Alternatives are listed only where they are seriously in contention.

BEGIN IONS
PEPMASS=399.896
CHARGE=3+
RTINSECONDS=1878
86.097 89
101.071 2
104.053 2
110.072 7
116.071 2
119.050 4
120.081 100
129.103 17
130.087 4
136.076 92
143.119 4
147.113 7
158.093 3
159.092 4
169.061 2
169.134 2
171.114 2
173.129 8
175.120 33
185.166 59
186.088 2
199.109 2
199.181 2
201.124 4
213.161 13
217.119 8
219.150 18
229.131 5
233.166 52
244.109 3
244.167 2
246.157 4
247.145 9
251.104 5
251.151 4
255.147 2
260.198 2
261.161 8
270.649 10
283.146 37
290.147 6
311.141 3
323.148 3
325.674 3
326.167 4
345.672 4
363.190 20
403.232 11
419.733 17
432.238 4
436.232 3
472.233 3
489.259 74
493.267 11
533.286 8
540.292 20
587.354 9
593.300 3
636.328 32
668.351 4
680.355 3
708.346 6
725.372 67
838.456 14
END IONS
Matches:
1. LVFIGQHLDR: 50%
2. IVFIGQHLDR: 50%
Mass alone cannot separate the I and L versions.
Measured neutral mass: 1196.666 Da
Fragment matches (first sequence): 120.08 -> F immonium, 86.10 -> L/I immonium, 725.37 -> y6, 185.17 -> a2, 233.17 -> internal FI-CO, 175.12 -> y1, 540.29 -> y4, 363.19 -> y6^2+, 219.15 -> internal VF-CO, 419.73 -> y7^2+, 838.46 -> y7, 213.16 -> b2, 493.27 -> y8^2+, 403.23 -> y3, 270.65 -> y4^2+, 247.15 -> internal VF, 261.16 -> internal FI, 110.07 -> H immonium, 290.15 -> y2, 708.35 -> y6-NH3, 251.15 -> internal HL, 668.35 -> y5, 143.12 -> internal IG-CO, 326.17 -> y5-NH3^2+, 323.15 -> internal GQH, 325.67 -> y5-H2O^2+, 436.23 -> internal IGQH, 158.09 -> y1-NH3, 186.09 -> internal GQ, 101.07 -> Q immonium, 171.11 -> internal IG

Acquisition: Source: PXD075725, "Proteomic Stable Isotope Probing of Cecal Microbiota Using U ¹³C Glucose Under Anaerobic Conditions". Experimental condition: organism: mouse cecal microbiota; treatment: 100% U-13C glucose labelling; medium: deoxygenated M9 medium with 0.3 g/L sodium thioglycolate; setting: anaerobic incubation. The peptides come from proteins digested with trypsin. Run on Orbitrap Fusion Lumos, fragmented with HCD.